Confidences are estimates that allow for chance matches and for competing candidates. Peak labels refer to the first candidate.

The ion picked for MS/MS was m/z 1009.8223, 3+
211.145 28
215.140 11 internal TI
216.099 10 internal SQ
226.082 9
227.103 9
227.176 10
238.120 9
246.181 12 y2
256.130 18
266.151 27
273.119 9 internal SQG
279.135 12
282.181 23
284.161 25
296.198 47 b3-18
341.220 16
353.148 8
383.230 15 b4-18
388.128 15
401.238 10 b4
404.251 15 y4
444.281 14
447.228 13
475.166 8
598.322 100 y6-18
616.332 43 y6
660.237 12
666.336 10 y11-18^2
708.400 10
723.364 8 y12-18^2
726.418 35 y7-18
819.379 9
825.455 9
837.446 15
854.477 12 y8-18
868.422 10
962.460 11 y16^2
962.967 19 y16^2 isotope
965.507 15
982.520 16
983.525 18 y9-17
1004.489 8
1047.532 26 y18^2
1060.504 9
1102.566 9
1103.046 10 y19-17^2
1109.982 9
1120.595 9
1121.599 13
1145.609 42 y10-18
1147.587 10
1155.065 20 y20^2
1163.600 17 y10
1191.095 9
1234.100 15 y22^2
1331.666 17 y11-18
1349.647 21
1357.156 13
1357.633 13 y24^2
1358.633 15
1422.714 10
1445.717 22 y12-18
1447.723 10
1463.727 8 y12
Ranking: {"VTISC[Carbamidomethyl]SASQGISN[Ammonia-loss]YLNWYQQKPDGTVK": "35%"}

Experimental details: The peptides result from digestion with trypsin. The instrument in this experiment was Q Exactive HF; ions were fragmented by HCD.